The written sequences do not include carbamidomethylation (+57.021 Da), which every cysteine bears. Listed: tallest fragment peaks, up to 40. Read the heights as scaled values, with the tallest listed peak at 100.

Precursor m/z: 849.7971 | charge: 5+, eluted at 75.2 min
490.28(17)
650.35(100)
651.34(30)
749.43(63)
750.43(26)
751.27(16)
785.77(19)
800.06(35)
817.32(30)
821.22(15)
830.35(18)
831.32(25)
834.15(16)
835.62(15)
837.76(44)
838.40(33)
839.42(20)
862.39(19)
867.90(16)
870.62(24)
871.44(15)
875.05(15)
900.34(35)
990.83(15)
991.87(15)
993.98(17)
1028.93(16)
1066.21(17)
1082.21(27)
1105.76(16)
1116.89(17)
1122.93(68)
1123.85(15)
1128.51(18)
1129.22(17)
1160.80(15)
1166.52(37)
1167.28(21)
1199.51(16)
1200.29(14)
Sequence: EGRPFSGVTACLDFCAHAHRDLHNM[+15.9949]QNGSTLVCTLTR - 0.85; else another sequence or form - 0.15
Modifications: oxidation on M25; Error: -0.7 ppm; Share of listed intensity explained: 32%; Bonds covered: 7 of 36; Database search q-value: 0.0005; From protein: Methylcytosine dioxygenase TET2 (TET2, Q6N021); Protein's organism: Homo sapiens; Precursor neutral mass: 4243.949 Da
Peak annotations:
ion	m/z
y4	490.28
y5	650.35
y6	749.43
y7	862.39
y25 3+	990.83
y28 3+	1105.76
b8	830.35
b32 3+	1199.51
y5 isotope	651.34
y6 isotope	750.43

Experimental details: Proteolytic enzyme: trypsin. Fragmentation by CID; spectra measured on LTQ Orbitrap Elite. Fragments were measured at unit resolution, so match them within 0.5 m/z.